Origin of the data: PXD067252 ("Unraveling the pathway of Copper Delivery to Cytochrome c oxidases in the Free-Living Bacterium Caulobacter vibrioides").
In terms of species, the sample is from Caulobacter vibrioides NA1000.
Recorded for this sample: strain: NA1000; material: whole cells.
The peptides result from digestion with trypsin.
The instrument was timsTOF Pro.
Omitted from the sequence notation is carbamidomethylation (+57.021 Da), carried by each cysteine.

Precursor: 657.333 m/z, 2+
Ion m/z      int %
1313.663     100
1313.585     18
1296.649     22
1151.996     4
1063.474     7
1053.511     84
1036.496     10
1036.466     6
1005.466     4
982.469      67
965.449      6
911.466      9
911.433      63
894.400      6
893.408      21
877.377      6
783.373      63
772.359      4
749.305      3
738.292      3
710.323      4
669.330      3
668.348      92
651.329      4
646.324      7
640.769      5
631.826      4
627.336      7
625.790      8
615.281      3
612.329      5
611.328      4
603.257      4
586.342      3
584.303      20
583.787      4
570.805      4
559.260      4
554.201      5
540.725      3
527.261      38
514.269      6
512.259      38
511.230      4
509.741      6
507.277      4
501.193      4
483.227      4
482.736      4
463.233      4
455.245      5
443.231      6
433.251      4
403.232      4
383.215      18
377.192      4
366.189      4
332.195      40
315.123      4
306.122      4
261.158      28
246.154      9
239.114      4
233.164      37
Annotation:
246.154 → y2 +AR
383.215 → y3 +H
512.259 → y4 +E
611.328 → y5 +V
668.348 → y6 +G
783.373 → y7 +D
911.433 → y8 +Q
982.469 → y9 +A
1053.511 → y10 +A
527.261 → y10^2
261.158 → b2 +FL
332.195 → b3 +A
403.232 → b4 +A
646.324 → b6 +QD
366.189 → y3-NH3
651.329 → y6-NH3
893.408 → y8-H2O
894.400 → y8-NH3
965.449 → y9-NH3
482.736 → y9-H2O^2
483.227 → y9-NH3^2
1036.466 → y10-NH3
514.269 → b5-NH3
233.164 → a2
1313.663 → prec
Matches:
#1 FLAAQDGVEHAR (99%)
Mods: none; Share of listed intensity explained: 77%; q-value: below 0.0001; Organism: Caulobacter vibrioides; Order not fixed by the main ion series: F1-L2, A11-R12